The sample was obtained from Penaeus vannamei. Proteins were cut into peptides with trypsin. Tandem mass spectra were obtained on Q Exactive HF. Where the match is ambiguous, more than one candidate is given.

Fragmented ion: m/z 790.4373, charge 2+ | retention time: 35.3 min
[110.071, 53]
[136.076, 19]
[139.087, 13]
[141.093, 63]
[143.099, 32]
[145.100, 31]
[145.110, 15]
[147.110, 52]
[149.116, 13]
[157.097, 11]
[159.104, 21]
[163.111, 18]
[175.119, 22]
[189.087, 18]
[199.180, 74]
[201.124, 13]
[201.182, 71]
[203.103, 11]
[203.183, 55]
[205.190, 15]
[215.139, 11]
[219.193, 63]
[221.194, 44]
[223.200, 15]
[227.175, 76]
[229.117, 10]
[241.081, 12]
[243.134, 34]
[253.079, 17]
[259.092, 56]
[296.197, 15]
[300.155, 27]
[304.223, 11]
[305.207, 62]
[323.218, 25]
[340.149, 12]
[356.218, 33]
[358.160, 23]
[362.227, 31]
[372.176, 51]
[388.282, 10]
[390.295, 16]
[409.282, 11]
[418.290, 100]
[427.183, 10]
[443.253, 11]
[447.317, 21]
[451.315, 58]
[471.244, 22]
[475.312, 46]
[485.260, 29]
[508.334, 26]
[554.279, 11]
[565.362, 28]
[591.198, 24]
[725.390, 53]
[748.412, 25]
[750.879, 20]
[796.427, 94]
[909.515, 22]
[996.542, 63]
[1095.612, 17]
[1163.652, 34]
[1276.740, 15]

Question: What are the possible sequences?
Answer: {"ILEEVSIAC[+57.0215]NK[+304.2054]": "very high"}

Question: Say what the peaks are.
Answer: a2+ 199.180 | b2+ 227.175 | internal EEV-H2O 340.149 | b3+ 356.218 | internal EEV 358.160 | internal LEE 372.176 | y1+ 451.315 | internal LEEV 471.244 | b4+ 485.260 | y2+ 565.362 | y3+ 725.390 | y4+ 796.427 | y5+ 909.515 | y6+ 996.542 | y7+ 1095.612